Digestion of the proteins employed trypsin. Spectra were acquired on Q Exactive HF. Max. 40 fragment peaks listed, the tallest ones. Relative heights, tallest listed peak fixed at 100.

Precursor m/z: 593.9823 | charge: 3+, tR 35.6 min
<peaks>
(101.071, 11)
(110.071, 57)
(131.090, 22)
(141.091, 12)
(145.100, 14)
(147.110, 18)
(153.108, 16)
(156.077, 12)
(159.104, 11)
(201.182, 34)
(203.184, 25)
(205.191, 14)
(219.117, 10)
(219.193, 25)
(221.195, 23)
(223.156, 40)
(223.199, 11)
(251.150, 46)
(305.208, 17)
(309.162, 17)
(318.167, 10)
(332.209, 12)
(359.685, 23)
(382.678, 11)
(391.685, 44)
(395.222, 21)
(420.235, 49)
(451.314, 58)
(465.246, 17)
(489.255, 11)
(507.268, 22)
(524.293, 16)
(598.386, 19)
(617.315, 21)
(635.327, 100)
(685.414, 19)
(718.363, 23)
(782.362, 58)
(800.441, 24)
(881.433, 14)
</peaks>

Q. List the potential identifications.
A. [iTRAQ8plex]-DSQM[Oxidation]VVDSFK[iTRAQ8plex] (very high)

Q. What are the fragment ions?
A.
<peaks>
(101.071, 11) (Q immonium)
(110.071, 57) (?)
(131.090, 22) (?)
(141.091, 12) (?)
(145.100, 14) (?)
(147.110, 18) (?)
(153.108, 16) (?)
(156.077, 12) (?)
(159.104, 11) (?)
(201.182, 34) (?)
(203.184, 25) (?)
(205.191, 14) (?)
(219.117, 10) (?)
(219.193, 25) (?)
(221.195, 23) (?)
(223.156, 40) (?)
(223.199, 11) (?)
(251.150, 46) (?)
(305.208, 17) (?)
(309.162, 17) (?)
(318.167, 10) (?)
(332.209, 12) (?)
(359.685, 23) (?)
(382.678, 11) (?)
(391.685, 44) (?)
(395.222, 21) (?)
(420.235, 49) (b(1))
(451.314, 58) (y(1))
(465.246, 17) (?)
(489.255, 11) (b(2)-H2O)
(507.268, 22) (b(2))
(524.293, 16) (?)
(598.386, 19) (y(2))
(617.315, 21) (b(3)-H2O)
(635.327, 100) (b(3))
(685.414, 19) (y(3))
(718.363, 23) (b(4)-CH4SO)
(782.362, 58) (b(4))
(800.441, 24) (y(4))
(881.433, 14) (b(5))
</peaks>